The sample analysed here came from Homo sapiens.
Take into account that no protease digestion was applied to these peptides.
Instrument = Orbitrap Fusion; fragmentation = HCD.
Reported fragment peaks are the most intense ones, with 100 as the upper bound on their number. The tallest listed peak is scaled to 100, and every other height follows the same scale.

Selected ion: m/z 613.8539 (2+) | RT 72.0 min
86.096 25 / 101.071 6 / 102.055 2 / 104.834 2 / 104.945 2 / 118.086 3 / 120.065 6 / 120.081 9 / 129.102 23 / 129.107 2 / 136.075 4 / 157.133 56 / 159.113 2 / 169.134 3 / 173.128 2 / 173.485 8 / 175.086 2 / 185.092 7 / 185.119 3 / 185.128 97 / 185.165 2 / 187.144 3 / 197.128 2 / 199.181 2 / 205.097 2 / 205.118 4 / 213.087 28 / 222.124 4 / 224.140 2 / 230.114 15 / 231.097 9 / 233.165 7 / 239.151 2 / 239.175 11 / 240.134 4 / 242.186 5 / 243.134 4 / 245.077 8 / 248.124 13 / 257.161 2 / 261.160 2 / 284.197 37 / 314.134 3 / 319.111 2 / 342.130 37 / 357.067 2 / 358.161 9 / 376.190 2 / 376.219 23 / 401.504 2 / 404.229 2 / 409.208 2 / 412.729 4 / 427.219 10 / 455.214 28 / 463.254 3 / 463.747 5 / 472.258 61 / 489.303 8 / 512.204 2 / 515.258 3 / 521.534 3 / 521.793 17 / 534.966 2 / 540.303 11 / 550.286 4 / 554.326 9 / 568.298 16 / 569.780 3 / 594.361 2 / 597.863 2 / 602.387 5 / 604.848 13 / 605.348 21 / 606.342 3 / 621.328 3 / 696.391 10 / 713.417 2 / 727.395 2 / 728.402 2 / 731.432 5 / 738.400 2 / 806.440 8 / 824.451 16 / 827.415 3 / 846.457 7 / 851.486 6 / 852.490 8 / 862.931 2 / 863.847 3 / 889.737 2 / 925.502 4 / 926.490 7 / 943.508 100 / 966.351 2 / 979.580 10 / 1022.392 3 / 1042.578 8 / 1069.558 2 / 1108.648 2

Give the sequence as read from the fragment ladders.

The precursor at m/z 613.8539, charge 2+, has a neutral mass of 1225.693 Da.

y-ion series, C-terminus onward, starting at 19.018 (water plus a proton):
y1 120.065: +101.047 = T
y2 248.124: +128.059 = Q
y3 376.219: +128.095 = K
y4 489.303: +113.084 = L/I
y5 602.387: +113.084 = L/I
y6 731.432: +129.045 = E
y7 846.457: +115.025 = D
y8 943.508: +97.051 = P
y9 1042.578: +99.070 = V
From: last y ion; to: whole peptide (MH+); difference: 184.12 = perhaps A + L/I (order unknown)

b series | from N-terminus | start H+ (1.007):
b2 185.128: +184.121 = perhaps A + L/I (order unknown)
b3 284.197: +99.069 = V
b? 738.400: +454.203 = an unresolved gap
b? 851.486: +113.086 = L/I
b? 979.580: +128.094 = K
What is left from the last b ion to MH+ less water: 229.11 = perhaps Q + T (order unknown)

Putting the steps together: {184.121}VPDELLKQT. This is not a full sequence. L is written for L/I.

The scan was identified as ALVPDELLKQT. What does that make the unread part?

AL weighs 184.121, for the gap of 184.121.
The peptide's calculated mass is 1225.692 Da.

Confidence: very strong
Annotated peaks:
120.065: y1
248.124: y2
376.219: y3
489.303: y4
602.387: y5
731.432: y6
846.457: y7
943.508: y8
472.258: y8²⁺
1042.578: y9
521.793: y9²⁺
185.128: b2
284.197: b3
738.400: b7
851.486: b8
979.580: b9
554.326: b10²⁺
102.055: y1-H2O
230.114: y2-H2O
231.097: y2-NH3
713.417: y6-H2O
925.502: y8-H2O
926.490: y8-NH3
463.254: y8-H2O²⁺
463.747: y8-NH3²⁺
157.133: a2
604.848: precursor-H2O²⁺
169.134: int. VP-CO
185.092: int. PD-CO
197.128: int. VP
213.087: int. PD
242.186: int. LK
243.134: int. EL
245.077: int. DE
257.161: int. KQ
342.130: int. PDE
358.161: int. DEL
455.214: int. PDEL
568.298: int. PDELL
696.391: int. PDELLK
86.096: immonium L/I
101.071: immonium Q